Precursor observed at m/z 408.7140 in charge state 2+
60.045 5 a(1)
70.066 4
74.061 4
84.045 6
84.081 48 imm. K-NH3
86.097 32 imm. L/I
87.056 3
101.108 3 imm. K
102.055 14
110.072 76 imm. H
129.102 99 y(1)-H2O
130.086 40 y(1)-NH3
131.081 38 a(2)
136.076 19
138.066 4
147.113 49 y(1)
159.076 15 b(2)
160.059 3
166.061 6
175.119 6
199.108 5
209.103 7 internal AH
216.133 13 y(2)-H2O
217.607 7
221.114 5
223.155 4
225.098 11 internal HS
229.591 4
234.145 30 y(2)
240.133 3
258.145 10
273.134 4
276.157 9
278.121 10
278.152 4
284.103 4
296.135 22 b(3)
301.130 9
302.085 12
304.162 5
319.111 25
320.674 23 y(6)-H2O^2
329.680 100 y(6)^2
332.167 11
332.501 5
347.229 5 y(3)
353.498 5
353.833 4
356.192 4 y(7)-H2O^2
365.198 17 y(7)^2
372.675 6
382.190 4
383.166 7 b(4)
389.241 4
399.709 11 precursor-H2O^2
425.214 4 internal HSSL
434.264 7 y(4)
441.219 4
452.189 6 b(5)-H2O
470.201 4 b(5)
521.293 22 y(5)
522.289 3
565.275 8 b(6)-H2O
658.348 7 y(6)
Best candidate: SAHSSLSK, 99%
Modified residues: none; Elemental formula: C33H57N11O13; Error: -0.3 ppm; Matched intensity: 75%; Bonds covered: 7 of 7; Protein: E3 ubiquitin-protein ligase MYCBP2 (Mycbp2, Q7TPH6); Protein positions: 3598-3605; Taxon: Mus musculus; Measured neutral mass: 815.413 Da; Termini: one end was not made by the enzyme; Residues the ladder does not order: none

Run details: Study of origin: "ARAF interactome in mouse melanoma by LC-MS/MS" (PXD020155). The sample was sourced from Mus musculus. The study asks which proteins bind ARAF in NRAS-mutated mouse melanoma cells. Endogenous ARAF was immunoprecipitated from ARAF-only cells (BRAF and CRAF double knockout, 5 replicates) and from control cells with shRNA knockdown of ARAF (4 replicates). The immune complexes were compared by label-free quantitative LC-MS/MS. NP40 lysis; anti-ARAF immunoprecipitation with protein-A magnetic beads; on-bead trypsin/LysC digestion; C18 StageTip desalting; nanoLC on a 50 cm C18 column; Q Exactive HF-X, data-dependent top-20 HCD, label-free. Recorded for this sample: strain: NRAS-mutated mouse melanoma cells; material: cultured melanoma cells; medium: HAM F-12 with 10% fetal bovine serum; extract: anti-ARAF immunoprecipitation, on-bead tryptic digest. Digest: trypsin. Spectra from Q Exactive HF-X, fragmentation method HCD.